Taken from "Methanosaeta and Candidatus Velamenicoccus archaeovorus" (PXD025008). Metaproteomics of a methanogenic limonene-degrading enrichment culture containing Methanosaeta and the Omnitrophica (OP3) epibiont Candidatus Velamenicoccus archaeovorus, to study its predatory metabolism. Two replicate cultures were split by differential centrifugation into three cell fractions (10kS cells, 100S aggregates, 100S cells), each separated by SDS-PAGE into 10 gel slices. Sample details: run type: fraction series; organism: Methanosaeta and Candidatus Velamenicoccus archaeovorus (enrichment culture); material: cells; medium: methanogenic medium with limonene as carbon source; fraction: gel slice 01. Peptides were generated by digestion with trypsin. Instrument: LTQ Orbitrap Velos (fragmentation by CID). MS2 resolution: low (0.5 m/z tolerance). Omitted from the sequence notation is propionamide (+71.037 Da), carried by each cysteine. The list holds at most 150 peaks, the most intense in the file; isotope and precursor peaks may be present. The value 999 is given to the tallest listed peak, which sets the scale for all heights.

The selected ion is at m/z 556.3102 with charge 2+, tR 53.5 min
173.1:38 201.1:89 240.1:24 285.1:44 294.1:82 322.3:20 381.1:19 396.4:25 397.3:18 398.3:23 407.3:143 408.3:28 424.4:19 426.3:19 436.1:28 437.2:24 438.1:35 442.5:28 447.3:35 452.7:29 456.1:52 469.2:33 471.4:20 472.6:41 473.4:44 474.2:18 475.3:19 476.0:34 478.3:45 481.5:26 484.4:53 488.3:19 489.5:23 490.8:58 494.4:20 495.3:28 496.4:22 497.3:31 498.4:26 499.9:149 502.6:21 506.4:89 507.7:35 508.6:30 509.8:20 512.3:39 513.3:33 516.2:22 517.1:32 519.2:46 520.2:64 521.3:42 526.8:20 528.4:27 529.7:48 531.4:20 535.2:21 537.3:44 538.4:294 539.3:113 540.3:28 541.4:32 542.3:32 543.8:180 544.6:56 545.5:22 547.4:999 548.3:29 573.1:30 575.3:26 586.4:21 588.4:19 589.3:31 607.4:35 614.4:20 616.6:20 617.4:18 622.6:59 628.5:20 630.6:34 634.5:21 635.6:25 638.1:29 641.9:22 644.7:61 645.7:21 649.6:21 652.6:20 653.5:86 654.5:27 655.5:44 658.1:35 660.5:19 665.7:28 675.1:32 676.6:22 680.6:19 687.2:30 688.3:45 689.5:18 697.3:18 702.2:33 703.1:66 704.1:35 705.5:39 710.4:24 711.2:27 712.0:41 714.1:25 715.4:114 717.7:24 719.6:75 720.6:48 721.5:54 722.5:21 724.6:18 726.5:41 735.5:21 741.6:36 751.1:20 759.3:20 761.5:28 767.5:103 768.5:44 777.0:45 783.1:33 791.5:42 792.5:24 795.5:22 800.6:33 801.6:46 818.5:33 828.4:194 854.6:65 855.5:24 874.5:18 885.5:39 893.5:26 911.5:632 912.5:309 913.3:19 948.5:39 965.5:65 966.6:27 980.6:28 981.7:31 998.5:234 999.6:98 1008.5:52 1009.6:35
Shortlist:
  LSGSNFVLFK (confidence 99%)
Theoretical neutral mass: 1110.6073 Da
Error: -1.3 ppm
Intensity explained: 44%
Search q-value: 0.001
Observed mass: 1110.606 Da
Annotation: prec-H2O^2+ at 547.4 | y(8) at 911.5 | y(8) iso1 at 912.5 | y(9) at 998.5 | y(9)^2+ at 499.9 | y(3) at 407.3 | y(6) at 767.5 | y(9) iso1 at 999.6 | b(2) at 201.1 | y(4) at 506.4 | y(5) at 653.5 | y(2) at 294.1 | y(7) at 854.6 | b(9) at 965.5 | b(7)-NH3 at 688.3 | y(6) iso1 at 768.5 | b(9)-NH3 at 948.5 | b(7) at 705.5 | a(2) at 173.1 | b(8) at 818.5 | b(6)-NH3 at 589.3 | y(3) iso1 at 408.3 | b(9) iso1 at 966.6 | y(5) iso1 at 654.5 | y(8)-H2O at 893.5 | y(7) iso1 at 855.5 | b(3)-H2O at 240.1